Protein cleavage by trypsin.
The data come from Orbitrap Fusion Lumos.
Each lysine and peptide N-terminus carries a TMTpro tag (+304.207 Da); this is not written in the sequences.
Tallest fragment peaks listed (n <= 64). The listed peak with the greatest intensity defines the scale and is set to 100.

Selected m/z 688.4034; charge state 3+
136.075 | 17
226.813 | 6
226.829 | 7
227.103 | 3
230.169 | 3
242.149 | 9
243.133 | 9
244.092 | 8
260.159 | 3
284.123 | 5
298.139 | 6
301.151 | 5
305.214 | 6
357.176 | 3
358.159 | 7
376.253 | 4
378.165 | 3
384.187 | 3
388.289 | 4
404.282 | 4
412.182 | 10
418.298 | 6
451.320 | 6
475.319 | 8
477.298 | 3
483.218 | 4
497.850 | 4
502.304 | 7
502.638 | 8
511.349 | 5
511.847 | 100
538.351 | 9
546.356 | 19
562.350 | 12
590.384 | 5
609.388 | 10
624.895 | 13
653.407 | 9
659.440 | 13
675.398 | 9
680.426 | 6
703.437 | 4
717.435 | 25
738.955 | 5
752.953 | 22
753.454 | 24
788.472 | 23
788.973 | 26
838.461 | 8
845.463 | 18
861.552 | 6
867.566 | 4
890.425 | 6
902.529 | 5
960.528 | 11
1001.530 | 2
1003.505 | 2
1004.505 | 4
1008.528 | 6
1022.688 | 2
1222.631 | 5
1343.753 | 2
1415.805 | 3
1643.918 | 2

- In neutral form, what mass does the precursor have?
  2062.188 Da, which is the difference m/z − 1.00728 multiplied by 3.

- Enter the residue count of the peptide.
  It has 14 residues.

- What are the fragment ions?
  {"260.159": "y(2) +QL", "376.253": "b(1) +A", "477.298": "b(2) +T", "590.384": "b(3) +L", "1022.688": "b(4) +K", "511.847": "b(4)++", "624.895": "b(6)++ +PE", "653.407": "b(7)++ +G", "717.435": "b(8)++ +Q", "752.953": "b(9)++ +A", "788.472": "b(10)++ +A", "902.529": "b(12)++ +LD", "242.149": "y(2)-H2O", "243.133": "y(2)-NH3", "357.176": "y(3)-H2O", "358.159": "y(3)-NH3", "284.123": "internal PEG", "412.182": "internal PEGQ", "483.218": "internal PEGQA", "305.214": "cleaved tag", "753.454": "b(9)++ isotope", "788.973": "b(10)++ isotope"}

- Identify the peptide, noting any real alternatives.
  ATLKPEGQAALDQL (0.99)

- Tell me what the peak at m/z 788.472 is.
  m/z 788.472 is b(10)++: the first 10 residues (ATLKPEGQAA), charge 2+.

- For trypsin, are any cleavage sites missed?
  No, none.